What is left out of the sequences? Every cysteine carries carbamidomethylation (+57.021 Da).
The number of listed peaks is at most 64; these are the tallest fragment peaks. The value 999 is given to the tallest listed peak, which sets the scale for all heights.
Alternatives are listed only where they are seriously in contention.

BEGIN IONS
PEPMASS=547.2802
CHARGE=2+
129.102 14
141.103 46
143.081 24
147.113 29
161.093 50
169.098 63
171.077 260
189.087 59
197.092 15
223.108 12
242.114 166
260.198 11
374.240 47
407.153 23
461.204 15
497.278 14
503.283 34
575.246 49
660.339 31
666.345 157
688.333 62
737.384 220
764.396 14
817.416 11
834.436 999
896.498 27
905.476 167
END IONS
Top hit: STAPAYENIK [0.99]
Formula: C48H76N12O17; Calculated mass: 1092.5451 Da; Explained intensity: 94%; Cleavages seen: 8 of 9; Measured neutral mass: 1092.546 Da
Fragment annotation: y(1)-H2O+ (129.10), int(AP-CO) (141.10), y(1)+ (147.11), a(2)+ (161.09), int(AP) (169.10), b(2)-H2O+ (171.08), b(2)+ (189.09), b(3)-H2O+ (242.11), y(2)+ (260.20), y(3)+ (374.24), int(PAYE) (461.20), y(4)+ (503.28), int(PAYEN) (575.25), y(5)+ (666.35), int(PAYENI) (688.33), y(6)+ (737.38), y(7)-NH3+ (817.42), y(7)+ (834.44), y(8)+ (905.48)

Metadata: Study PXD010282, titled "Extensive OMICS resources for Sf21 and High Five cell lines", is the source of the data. The study's record names Spodoptera frugiperda and Trichoplusia ni. Recorded for this sample: strain: High Five; material: cells; extract: tryptic peptides, high pH reversed-phase prefractionated; method: MaxQuant Andromeda peak list, HCD FTMS. Proteolytic enzyme: trypsin. Fragment peaks have been charge-reduced to 1+ wherever their charge could be determined.